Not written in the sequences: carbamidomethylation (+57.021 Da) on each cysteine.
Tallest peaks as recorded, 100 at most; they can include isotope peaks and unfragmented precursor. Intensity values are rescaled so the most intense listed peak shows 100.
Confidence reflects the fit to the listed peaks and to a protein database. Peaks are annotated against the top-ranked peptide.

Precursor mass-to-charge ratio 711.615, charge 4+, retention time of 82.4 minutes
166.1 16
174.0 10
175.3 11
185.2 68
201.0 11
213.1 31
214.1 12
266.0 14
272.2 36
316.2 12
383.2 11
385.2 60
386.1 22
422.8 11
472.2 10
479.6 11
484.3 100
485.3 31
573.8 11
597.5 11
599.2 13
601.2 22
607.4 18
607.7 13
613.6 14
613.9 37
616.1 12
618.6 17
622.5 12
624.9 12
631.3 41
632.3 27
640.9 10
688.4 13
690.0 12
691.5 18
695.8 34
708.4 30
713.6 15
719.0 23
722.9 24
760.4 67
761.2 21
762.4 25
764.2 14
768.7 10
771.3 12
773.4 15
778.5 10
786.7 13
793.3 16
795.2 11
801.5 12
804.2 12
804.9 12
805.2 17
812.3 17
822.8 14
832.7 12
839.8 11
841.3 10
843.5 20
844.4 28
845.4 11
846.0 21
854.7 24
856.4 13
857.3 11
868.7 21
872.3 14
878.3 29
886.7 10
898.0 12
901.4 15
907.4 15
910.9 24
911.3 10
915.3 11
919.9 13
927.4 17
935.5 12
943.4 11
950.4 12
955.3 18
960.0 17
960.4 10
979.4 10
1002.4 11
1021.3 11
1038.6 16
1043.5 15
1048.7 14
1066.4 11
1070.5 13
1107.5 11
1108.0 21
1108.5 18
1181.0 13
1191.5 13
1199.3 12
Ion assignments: 175.3 [y1] | 272.2 [y2] | 385.2 [y3] | 484.3 [y4] | 631.3 [y5] | 760.4 [y6] | 907.4 [y7] | 213.1 [b2] | 979.4 [b9] | 695.8 [b18(3+)] | 688.4 [b6-18] | 185.2 [a2] | 1107.5 [y9 or b10] | 386.1 [y3 13C] | 485.3 [y4 13C] | 761.2 [y6 13C]
Top hit: IVVHKESGEKEEHSFTVM(+15.99)EFVLPR
ID confidence: very strong
Runners-up: none in contention
Molecular formula: C127H199N33O39S
Taxon: Mus musculus
Order not fixed by the main ion series: I1-V2, V3-E9, K10-V17

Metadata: Species: Mus musculus. Digestion was done with trypsin. Low-resolution MS/MS; allow 0.5 m/z on fragment masses.